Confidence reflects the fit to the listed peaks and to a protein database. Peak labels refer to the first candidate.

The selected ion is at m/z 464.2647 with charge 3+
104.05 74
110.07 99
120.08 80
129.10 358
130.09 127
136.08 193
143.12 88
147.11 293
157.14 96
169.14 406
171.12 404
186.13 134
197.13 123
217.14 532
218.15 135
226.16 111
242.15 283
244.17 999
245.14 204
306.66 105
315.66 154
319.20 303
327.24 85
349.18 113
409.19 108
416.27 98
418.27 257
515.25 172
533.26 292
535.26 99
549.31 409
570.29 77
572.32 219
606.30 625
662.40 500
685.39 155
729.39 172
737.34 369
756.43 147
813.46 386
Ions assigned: 147.11 y1 +K | 218.15 y2 +A | 319.20 y3 +T | 418.27 y4 +V | 549.31 y5 +M | 662.40 y6 +I | 533.26 b5 | 315.66 b6(2+) +P | 729.39 b7 +V | 129.10 y1-18 | 130.09 y1-17 | 515.25 b5-18 | 306.66 b6-18(2+) | 104.05 immonium M
First choice: SKSETPVIMVTAK (prob. 99%)
Mods: none
Chemical formula: C60H107N15O20S
Theoretical neutral mass: 1389.7538 Da
Explained intensity: 35%
Bonds covered: 8 of 12
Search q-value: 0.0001
Protein's organism: Leuconostoc gelidum
Likely co-fragmented peptide: LGAINVDPK/2 at m/z 463.78, with 171.12 b2 | 242.15 b3 | 244.17 y2 | 685.39 y6 | 756.43 y7 | 813.46 y8

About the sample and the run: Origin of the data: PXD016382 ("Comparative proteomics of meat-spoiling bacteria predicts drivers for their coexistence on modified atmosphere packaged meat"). Proteolytic enzyme: trypsin. MS instrument: Q Exactive HF-X | fragmentation: HCD.